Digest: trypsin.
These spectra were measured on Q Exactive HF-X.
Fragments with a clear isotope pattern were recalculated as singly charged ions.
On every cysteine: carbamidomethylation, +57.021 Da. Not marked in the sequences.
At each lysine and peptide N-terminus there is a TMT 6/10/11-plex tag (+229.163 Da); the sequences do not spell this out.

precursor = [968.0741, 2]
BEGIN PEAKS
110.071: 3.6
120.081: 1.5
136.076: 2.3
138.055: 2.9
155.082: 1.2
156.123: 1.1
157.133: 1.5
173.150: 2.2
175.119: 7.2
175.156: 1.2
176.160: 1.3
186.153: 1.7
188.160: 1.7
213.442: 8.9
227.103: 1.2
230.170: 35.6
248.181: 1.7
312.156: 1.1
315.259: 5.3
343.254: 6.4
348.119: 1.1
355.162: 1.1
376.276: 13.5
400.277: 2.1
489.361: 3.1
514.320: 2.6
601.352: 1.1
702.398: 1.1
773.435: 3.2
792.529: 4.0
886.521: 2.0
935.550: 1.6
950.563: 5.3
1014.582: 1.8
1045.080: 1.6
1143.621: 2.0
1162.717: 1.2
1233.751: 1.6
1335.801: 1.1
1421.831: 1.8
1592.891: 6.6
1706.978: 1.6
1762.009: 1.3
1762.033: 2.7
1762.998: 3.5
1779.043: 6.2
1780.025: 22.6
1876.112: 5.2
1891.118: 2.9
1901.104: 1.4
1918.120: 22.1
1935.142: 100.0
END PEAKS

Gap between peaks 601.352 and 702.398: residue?
The gap equals 101.046 and corresponds to threonine (T), which has a residue mass of 101.048.

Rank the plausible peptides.
1. IGNSTAIQELFKR: firm, 99%

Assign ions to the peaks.
y1 (175.119) | y4 (792.529) | y7 (1162.717) | y8 (1233.751) | y10 (1421.831) | y12 (1592.891) | b1 (343.254) | b2 (400.277) | b3 (514.320) | b4 (601.352) | b5 (702.398) | b6 (773.435) | b7 (886.521) | b8 (1014.582) | b9 (1143.621) | a1 (315.259) | prec (1935.142) | Imm-F (120.081) | whole tag (230.170)

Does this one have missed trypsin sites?
1 missed: after K12.

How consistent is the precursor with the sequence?
Calculated m/z 968.0750 implies an error of -1.0 ppm.

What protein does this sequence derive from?
Tubulin beta-3 chain (TUBB3, Q13509), residues 368 to 380; the same sequence is also encoded elsewhere (other genes: 6).